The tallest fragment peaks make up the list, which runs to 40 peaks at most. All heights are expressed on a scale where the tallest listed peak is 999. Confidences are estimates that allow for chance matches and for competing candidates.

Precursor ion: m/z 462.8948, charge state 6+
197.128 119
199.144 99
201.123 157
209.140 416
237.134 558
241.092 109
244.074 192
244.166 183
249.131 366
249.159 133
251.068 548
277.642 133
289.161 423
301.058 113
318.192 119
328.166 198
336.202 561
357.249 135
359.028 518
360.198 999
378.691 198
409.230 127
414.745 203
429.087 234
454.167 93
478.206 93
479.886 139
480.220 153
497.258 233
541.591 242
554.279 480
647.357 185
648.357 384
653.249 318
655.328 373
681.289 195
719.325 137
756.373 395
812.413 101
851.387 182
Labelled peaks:
y3: 289.161
y4: 360.198
y5: 497.258
y5^2: 249.131
y6: 554.279
y6^2: 277.642
y7: 655.328
y7^2: 328.166
y8: 756.373
y8^2: 378.691
y15^2: 719.325
y15^3: 479.886
y17^3: 541.591
VV internal: 199.144
SL internal: 201.123
VH-CO internal: 209.140
VH internal: 237.134
VVH internal: 336.202
y15^3 13C: 480.220
Top candidate: SVVVHVGEDDLGKGGHDDSLTTGHAGGR (highly likely)
Mods: none; Elemental formula: C114H182N38O43; Precursor mass error: +1.0 ppm; Explained intensity: 59%; Bonds covered: 8 of 27

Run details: Sample conditions: organism: Heteractis magnifica; material: tentacle tissue. The protease here was trypsin. Run on Q Exactive, fragmented with HCD.